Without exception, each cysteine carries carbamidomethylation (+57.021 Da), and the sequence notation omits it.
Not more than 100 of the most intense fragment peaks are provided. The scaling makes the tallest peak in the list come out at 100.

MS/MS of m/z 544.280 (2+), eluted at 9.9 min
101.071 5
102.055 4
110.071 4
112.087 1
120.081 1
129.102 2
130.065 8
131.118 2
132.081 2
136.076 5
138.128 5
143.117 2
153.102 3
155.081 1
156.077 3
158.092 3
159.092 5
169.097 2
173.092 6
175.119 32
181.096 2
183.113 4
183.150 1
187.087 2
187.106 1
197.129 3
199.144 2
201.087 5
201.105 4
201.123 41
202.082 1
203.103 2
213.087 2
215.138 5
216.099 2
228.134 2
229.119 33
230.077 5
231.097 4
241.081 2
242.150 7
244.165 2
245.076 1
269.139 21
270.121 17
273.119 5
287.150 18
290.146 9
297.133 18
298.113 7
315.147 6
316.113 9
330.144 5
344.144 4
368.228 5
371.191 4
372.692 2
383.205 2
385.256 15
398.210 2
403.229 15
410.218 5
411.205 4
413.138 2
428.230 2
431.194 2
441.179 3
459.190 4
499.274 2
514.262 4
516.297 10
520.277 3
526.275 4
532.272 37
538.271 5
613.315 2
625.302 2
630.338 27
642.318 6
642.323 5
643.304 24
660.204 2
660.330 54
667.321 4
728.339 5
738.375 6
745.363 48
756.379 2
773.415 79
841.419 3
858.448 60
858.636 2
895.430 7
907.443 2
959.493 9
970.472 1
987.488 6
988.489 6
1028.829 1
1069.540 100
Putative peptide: QWLQEIDR (0.99)
Monoisotopic mass: 1086.5458 Da
Share of listed intensity explained: 38%
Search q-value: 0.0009
Observed mass: 1086.545 Da
Order not shown by the fragments: none
Marked peaks: 101.071 = a1, 102.055 = Imm-E, 112.087 = Imm-R-17, 158.092 = y1-17, 159.092 = Imm-W, 175.119 = y1, 273.119 = y2-17, 287.150 = a2, 290.146 = y2, 297.133 = b2-18, 315.147 = b2, 371.191 = int(LQE), 403.229 = y3, 410.218 = b3-18, 411.205 = b3-17, 428.230 = b3, 514.262 = y4-18, 532.272 = y4, 642.323 = y5-18, 643.304 = y5-17, 660.330 = y5, 667.321 = b5-18, 773.415 = y6, 895.430 = b7-18, 959.493 = y7

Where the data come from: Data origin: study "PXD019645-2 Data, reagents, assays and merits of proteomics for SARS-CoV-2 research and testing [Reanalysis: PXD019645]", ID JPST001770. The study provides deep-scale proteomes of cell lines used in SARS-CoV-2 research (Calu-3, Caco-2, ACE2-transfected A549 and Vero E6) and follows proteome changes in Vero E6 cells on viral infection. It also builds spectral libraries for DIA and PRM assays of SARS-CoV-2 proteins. The digestion used trypsin. The instrument was Orbitrap Fusion Lumos.